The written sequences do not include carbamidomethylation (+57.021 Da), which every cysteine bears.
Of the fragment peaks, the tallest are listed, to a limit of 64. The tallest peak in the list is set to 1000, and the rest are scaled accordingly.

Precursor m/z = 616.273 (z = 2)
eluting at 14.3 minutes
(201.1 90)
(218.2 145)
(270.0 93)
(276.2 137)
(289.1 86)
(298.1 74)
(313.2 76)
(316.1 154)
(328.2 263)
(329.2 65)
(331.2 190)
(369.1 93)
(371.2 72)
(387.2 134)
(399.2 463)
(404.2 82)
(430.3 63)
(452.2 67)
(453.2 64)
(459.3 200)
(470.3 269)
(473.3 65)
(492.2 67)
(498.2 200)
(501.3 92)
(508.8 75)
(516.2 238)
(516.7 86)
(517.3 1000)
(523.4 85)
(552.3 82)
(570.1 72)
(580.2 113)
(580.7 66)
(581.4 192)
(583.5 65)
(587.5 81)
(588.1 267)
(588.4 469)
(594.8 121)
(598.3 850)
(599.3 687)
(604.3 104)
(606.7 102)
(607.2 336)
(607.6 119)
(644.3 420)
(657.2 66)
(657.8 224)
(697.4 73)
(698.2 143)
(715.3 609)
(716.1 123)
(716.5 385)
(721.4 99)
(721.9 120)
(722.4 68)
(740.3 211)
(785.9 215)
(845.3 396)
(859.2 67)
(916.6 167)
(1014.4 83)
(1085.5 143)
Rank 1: ADEAEQAPDSAK
Confidence in the match: 0.99
Elemental formula: C49H78N14O23
Bonds covered: 9 of 11
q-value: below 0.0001
Protein match: Eukaryotic translation initiation factor 3 30 kDa subunit (AB1Y20_009225, A0AB34K3L3)
Residues: 197-208
Species: Prymnesium parvum
Measured neutral mass: 1230.531 Da
Labelled peaks: 517.3 y5 | 715.3 b7 | 588.4 y6 | 644.3 b6 | 845.3 y8 | 607.2 prec-H2O++ | 516.2 b5 | 498.2 b5-H2O | 916.6 y9 | 316.1 b3 | 218.2 y2 | 1085.5 b11 | 698.2 b7-NH3 | 387.2 b4 | 369.1 b4-H2O | 523.4 y10++ | 1014.4 b10 | 298.1 b3-H2O | 697.4 b7-H2O | 580.7 y11++

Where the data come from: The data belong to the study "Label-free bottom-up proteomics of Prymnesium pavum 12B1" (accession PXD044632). The sample was prepared from Prymnesium parvum. Experimental condition: strain: 12B1; material: lyophilized cell pellet; extract: tryptic peptides (urea/SDS lysate). Enzymatic digestion was performed using trypsin. Fragment spectra were generated by CID and measured on Orbitrap Fusion. The fragment scans are low resolution (about ±0.5 m/z).